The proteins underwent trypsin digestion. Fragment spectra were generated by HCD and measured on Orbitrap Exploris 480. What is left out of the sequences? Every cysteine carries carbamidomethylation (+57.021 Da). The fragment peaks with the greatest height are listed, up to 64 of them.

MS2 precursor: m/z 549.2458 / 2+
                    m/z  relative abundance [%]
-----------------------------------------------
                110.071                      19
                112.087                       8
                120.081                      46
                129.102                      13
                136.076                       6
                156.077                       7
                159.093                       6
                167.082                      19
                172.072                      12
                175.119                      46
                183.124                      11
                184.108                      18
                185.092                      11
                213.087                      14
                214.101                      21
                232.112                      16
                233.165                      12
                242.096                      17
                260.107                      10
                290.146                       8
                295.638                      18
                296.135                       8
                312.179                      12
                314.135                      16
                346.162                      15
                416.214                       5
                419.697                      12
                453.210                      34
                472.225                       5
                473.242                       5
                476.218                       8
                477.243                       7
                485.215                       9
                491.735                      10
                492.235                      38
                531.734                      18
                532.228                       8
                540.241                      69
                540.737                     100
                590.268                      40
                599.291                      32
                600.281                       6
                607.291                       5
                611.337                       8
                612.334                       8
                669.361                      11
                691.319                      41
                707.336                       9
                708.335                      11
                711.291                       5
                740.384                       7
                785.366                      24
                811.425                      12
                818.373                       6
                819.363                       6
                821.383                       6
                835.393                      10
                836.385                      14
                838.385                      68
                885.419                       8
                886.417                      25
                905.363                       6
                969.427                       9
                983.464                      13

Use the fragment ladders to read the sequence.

The precursor is at m/z 549.2458, its charge is 2+, and its neutral mass is 1096.477 Da.

y series | from C-terminus | start H2O + H+ (19.018):
y1 175.119: +156.101 = R
y2 290.146: +115.027 = D
y3 453.210: +163.064 = Y
y4 590.268: +137.058 = H
y5 691.319: +101.051 = T
y6 838.385: +147.066 = F
y7 969.427: +131.042 = M
MH+ exceeds the last y ion by 128.06, corresponding to Q

QMFTHYDR matches; calculated mass 1096.476 Da.

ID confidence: near certain
Peak labels: 110.071 = imm. H, 112.087 = imm. R-NH3, 120.081 = imm. F, 136.076 = imm. Y, 175.119 = y1, 232.112 = a2, 242.096 = b2-H2O, 260.107 = b2, 290.146 = y2, 295.638 = y4^2, 346.162 = y5^2, 419.697 = y6^2, 453.210 = y3, 485.215 = y7^2, 540.241 = parent-H2O^2, 540.737 = parent-NH3^2, 590.268 = y4, 691.319 = y5, 838.385 = y6, 905.363 = b7-H2O, 969.427 = y7